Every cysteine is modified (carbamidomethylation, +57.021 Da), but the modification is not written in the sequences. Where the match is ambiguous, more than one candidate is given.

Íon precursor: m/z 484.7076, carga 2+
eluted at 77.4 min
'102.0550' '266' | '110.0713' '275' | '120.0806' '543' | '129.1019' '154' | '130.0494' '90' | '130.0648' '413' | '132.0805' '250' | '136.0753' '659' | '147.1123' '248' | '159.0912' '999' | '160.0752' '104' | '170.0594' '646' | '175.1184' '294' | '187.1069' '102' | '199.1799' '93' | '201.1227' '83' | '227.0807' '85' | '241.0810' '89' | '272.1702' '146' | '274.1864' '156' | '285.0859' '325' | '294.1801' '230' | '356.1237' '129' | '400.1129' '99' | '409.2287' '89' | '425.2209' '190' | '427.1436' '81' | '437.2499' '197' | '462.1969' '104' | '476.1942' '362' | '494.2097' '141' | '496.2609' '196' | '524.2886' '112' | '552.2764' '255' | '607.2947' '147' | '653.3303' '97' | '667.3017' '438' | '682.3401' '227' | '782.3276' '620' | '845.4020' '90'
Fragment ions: 136.0753 Imm-Y, 159.0912 Imm-W, 175.1184 y1, 274.1864 y2, 437.2499 y3, 476.1942 precursor-NH3(2+), 552.2764 y4, 667.3017 y5, 782.3276 y6
What it could be:
1. WDDDYVR (confident)
PTMs: none
Chemical formula: C43H57N11O15
Calculated monoisotopic mass: 967.4036 Da
Precursor mass error: -3.0 ppm
From protein: Protein FAM200C (FAM200C, Q8IZ13)
Measured neutral mass: 967.401 Da
Order taken from the database: none

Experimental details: Species sampled: Homo sapiens. Sample conditions: material: cells; strain: 143B.TK- and its rho0 derivative (mixed); method: SILAC labelling, Q Exactive; silac mix: rho0 cells versus parental 143B.TK- cells; fraction: pH 4. The protein sample was treated with trypsin for digestion. Fragmentation used: HCD.